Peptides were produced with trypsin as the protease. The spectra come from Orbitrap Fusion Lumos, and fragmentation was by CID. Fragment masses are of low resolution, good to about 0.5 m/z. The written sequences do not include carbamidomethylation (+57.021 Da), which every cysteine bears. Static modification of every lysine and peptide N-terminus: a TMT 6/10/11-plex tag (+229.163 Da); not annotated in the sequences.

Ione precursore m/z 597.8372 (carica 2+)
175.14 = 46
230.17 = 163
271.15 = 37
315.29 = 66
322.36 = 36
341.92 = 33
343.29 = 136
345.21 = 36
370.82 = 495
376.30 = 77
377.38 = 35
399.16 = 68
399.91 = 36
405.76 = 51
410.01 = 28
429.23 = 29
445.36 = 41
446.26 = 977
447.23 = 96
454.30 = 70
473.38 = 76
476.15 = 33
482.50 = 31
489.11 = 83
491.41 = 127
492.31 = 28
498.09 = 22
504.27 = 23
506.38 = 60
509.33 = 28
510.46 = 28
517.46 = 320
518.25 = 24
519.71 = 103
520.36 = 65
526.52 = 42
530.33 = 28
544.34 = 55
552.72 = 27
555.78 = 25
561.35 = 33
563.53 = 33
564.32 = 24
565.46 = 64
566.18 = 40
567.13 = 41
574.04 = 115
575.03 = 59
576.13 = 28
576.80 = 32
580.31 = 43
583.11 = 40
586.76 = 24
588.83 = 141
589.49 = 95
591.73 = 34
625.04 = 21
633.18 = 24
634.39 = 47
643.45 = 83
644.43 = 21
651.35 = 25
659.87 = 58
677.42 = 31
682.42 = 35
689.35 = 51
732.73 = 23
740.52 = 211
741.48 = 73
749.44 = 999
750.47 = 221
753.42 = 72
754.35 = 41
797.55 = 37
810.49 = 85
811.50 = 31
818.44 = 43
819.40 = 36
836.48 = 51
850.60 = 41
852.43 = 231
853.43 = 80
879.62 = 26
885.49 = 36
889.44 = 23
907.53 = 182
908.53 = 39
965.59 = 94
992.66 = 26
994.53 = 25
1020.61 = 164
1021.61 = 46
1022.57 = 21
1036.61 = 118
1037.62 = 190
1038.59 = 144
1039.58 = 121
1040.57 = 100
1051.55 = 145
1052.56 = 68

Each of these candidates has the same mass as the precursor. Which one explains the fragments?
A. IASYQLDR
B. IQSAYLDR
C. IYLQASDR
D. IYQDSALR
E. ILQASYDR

Best fit: D
Matching b and y ions: 4 for A, 5 for B, 10 for C, 13 for D and 4 for E.

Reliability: 99%
Interpreted peaks: 175.14 -> y1; 446.26 -> y4; 561.35 -> y5; 689.35 -> y6; 852.43 -> y7; 343.29 -> b1; 506.38 -> b2; 634.39 -> b3; 749.44 -> b4; 836.48 -> b5; 907.53 -> b6; 1020.61 -> b7; 429.23 -> y4-NH3; 544.34 -> y5-NH3; 818.44 -> b5-H2O; 889.44 -> b6-H2O; 315.29 -> a1; 588.83 -> precursor-H2O 2+; 447.23 -> y4 iso1; 750.47 -> b4 iso1; 853.43 -> y7 iso1; 908.53 -> b6 iso1; 1021.61 -> b7 iso1